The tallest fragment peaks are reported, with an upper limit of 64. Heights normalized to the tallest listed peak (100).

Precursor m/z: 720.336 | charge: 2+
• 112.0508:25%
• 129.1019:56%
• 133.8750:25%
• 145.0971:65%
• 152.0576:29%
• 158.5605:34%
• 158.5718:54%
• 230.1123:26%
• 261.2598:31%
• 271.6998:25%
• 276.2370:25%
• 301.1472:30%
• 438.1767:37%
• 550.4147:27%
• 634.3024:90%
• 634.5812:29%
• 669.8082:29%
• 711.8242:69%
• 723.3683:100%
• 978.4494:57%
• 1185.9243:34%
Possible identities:
- TAGAYWRGDSNNK, high
Calculated monoisotopic mass: 1438.6589 Da | From protein: Threonine--tRNA ligase (thrS, Q8XE27) | Protein positions: 201-213 | Species: Escherichia coli | Order not shown by the fragments: Y5-D9, S10-K13
Ion assignments: y1-H2O (129.1019), a2 (145.0971), b3 (230.1123), b4 (301.1472), y11^2 (634.3024), y12^2 (669.8082), precursor-NH3^2 (711.8242), b9 (978.4494)

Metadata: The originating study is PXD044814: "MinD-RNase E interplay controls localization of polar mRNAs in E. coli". The sample was prepared from Escherichia coli. Minicells purified and lysed; anti-GFP pull-down of MS2-GFP-bound mRNA-protein complexes; on-bead trypsin digestion, C18 stage tips; nano-UPLC (Easy-nLC1000) 240-min gradient on Q Exactive Plus, HCD; MaxQuant/Perseus analysis. Conditions of this sample: strain: chi1488 (minicell-producing); material: minicells (cell poles); extract: anti-GFP pull-down of MS2-GFP-bound RNA, on-bead tryptic digest. The sample was digested using trypsin. What were the spectra measured on? Q Exactive Plus. Peaks come from MaxQuant's processed lists, in which most multiply charged fragments are given as 1+.